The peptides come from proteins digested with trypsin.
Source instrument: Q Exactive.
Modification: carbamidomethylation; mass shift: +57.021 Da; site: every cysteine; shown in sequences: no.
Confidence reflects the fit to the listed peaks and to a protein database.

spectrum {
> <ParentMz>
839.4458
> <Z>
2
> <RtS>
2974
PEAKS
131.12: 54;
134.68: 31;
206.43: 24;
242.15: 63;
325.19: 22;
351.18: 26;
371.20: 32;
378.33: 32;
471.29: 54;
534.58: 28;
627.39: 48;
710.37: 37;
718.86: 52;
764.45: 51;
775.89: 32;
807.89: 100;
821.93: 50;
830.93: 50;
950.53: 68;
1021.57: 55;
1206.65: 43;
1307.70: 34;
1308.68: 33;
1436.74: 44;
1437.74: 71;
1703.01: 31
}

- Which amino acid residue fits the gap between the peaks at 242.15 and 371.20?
  A residue mass of 129.04, that of glutamate (E), matches the observed gap of 129.05.

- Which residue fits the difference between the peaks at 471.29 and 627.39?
  A gap of 156.10 fits arginine (R), residue mass 156.10.

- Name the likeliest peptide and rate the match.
  LQETGQAWHRPINK
Estimated confidence: almost certain, 99%

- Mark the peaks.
  242.15: b2; 325.19: int(PIN); 371.20: b3; 471.29: y4; 627.39: y5; 710.37: y12-NH3++; 718.86: y12++; 764.45: y6; 830.93: p-NH3++; 950.53: y7; 1021.57: y8; 1206.65: y10; 1307.70: y11; 1436.74: y12; 1437.74: y12 isotope

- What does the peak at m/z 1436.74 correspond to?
  That's y12 at m/z 1436.74, in other words the last 12 residues (ETGQAWHRPINK), charge 1+.

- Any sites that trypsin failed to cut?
  Missed sites: 0.